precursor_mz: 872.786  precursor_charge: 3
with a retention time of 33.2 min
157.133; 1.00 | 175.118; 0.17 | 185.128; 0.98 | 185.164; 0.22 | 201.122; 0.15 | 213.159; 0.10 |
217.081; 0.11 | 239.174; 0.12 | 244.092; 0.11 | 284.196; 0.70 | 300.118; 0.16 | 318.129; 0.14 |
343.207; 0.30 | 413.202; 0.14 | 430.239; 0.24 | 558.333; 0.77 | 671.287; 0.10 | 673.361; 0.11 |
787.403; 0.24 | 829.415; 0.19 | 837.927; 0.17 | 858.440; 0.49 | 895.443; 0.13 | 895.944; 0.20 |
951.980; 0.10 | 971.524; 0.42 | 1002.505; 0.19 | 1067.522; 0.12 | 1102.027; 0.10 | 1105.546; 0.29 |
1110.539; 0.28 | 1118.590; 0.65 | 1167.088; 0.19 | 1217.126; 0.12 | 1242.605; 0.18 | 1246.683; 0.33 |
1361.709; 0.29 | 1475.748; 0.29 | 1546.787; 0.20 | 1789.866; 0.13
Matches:
  AIVLSETLDQANDKFLANDKSPAR | 0.99
PTMs: none | Molecular formula: C113H186N32O39 | Share of listed intensity explained: 90% | Source protein: Isocitrate dehydrogenase [NADP] (Fjoh_2181, A5FHV4) | Species: Flavobacterium johnsoniae | Neutral mass: 2615.336 Da | Stretches of unproven order: A1-I2, S5-E6, P22-A23
Fragment assignments: 175.118 is y_1, 343.207 is y_3, 430.239 is y_4, 558.333 is y_5, 673.361 is y_6, 787.403 is y_7, 858.440 is y_8, 971.524 is y_9, 1118.590 is y_10, 1246.683 is y_11, 1361.709 is y_12, 1475.748 is y_13, 1546.787 is y_14, 837.927 is y_15²⁺, 1789.866 is y_16, 895.443 is y_16²⁺, 951.980 is y_17²⁺, 1002.505 is y_18²⁺, 1110.539 is y_20²⁺, 1167.088 is y_21²⁺, 185.128 is b_2, 284.196 is b_3, 829.415 is y_15-NH3²⁺, 1102.027 is y_20-NH3²⁺, 157.133 is a_2, 185.164 is internal IV-CO, 201.122 is internal LS, 213.159 is internal IV, 217.081 is internal SE, 244.092 is internal DQ, 300.118 is internal SET-H2O, 318.129 is internal SET, 895.944 is y_16²⁺ iso1

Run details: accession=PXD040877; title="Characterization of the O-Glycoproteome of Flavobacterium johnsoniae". Sample species: Flavobacterium johnsoniae UW101. Sample details: strain: UW101; material: soluble fraction; extract: SDS-PAGE gel bands, trypsin digest. Digestion protease: trypsin. Instrument = Orbitrap Fusion Lumos.